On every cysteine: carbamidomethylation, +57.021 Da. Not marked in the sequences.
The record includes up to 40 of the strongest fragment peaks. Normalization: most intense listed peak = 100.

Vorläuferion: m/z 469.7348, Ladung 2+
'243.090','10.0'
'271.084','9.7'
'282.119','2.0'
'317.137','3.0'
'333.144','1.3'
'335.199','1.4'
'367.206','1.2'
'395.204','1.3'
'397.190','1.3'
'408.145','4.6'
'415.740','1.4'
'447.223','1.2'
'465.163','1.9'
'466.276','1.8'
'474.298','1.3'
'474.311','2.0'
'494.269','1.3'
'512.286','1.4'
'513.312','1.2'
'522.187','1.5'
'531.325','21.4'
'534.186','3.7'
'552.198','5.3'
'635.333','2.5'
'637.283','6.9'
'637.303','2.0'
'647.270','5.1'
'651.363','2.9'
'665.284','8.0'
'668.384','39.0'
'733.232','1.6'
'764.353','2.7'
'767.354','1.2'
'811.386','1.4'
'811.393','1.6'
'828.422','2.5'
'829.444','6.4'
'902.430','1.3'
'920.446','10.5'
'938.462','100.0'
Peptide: not identified
Precursor neutral mass: 937.455 Da

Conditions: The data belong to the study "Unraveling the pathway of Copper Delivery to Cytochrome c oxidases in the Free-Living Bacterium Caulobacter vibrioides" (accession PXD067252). The origin of the sample is Caulobacter vibrioides NA1000. The sample: strain: NA1000; material: whole cells. Digestion enzyme: trypsin. The instrument was timsTOF Pro.